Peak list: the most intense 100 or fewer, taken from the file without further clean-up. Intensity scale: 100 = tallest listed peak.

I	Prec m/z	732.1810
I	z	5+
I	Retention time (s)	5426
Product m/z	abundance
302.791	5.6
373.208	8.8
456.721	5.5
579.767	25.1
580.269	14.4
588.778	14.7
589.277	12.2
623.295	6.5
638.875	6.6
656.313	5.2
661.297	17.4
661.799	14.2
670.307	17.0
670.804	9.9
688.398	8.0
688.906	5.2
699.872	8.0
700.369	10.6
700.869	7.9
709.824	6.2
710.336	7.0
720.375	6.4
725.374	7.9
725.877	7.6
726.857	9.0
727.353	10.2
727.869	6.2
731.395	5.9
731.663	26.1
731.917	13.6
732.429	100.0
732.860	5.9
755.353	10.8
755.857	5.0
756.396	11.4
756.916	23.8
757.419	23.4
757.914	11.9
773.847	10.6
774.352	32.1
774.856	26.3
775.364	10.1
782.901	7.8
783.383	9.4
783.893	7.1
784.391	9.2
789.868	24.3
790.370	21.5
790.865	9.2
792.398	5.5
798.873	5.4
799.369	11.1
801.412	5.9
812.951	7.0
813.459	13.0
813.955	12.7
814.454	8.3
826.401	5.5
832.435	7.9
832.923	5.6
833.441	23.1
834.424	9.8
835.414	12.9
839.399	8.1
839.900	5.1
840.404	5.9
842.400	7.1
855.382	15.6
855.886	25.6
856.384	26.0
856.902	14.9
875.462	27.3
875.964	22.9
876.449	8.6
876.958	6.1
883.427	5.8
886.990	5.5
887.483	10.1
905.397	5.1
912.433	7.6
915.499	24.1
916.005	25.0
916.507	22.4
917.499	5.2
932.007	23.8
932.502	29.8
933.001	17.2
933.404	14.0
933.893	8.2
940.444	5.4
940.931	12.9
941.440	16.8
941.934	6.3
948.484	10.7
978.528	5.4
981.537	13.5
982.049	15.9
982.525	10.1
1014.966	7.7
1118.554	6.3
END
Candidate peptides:
1. RFDHNEIYTYIGSVVISVNPYRSLPIYSPEK	firm
PTMs: none; Molecular formula: C169H254N42O49; Precursor error: +0.3 ppm; Intensity explained: 33%; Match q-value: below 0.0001; Protein match: Unconventional myosin-Ib (Myo1b, P46735); Residues: 38-68; Precursor neutral mass: 3655.869 Da
Explained peaks: {"373.208": "y3+", "623.295": "y5+", "833.441": "y7+", "875.462": "y15++", "932.007": "y16++", "981.537": "y17++", "1118.554": "y29+++", "670.307": "b5+", "912.433": "b7+", "456.721": "b7++", "588.778": "b9++", "726.857": "b11++", "755.353": "b12++", "798.873": "b13++", "579.767": "b9-H2O++", "661.297": "b10-H2O++", "789.868": "b13-H2O++", "839.399": "b14-H2O++", "580.269": "b9-H2O++ isotope", "589.277": "b9++ isotope", "661.799": "b10-H2O++ isotope", "727.353": "b11++ isotope", "755.857": "b12++ isotope", "790.370": "b13-H2O++ isotope", "790.865": "b13-H2O++ 2nd isotope", "839.900": "b14-H2O++ isotope", "840.404": "b14-H2O++ 2nd isotope", "875.964": "y15++ isotope", "932.502": "y16++ isotope", "933.001": "y16++ 2nd isotope"}

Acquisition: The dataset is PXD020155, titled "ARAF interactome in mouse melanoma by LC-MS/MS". The sample derives from Mus musculus. Sample conditions: strain: NRAS-mutated mouse melanoma cells; material: cultured melanoma cells; medium: HAM F-12 with 10% fetal bovine serum; extract: anti-ARAF immunoprecipitation, on-bead tryptic digest. Proteolysis: trypsin. Note that the data were acquired on Q Exactive HF-X with HCD fragmentation.